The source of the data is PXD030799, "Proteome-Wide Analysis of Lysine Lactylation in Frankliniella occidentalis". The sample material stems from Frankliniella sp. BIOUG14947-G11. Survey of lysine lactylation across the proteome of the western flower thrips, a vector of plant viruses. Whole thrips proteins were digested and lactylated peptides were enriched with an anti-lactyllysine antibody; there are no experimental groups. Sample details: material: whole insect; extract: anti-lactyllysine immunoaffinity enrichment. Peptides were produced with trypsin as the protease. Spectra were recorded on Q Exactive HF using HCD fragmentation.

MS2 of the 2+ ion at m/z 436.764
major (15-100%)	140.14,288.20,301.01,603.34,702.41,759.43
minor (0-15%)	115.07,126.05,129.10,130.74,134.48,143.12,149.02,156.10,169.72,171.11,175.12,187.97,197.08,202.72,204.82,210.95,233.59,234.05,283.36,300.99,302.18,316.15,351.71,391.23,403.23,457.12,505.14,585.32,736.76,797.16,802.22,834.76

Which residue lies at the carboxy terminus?
Arginine, symbol R.

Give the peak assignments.
y1 at 175.12 | y2 at 288.20 | y3 at 403.23 | y4 at 603.34 | y4^2 at 302.18 | y5 at 702.41 | y5^2 at 351.71 | y6 at 759.43 | b2 at 171.11 | b5 at 585.32 | a2 at 143.12 | internal-K(+72.02)D at 316.15

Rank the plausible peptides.
1. IGVK(+72.02)DIR [90%]

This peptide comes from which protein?
Luciferin 4-monooxygenase (LOC113208062, A0A6J1SHL7, Frankliniella occidentalis), residues 328 to 334 (not unique: other genes encoding it, 1).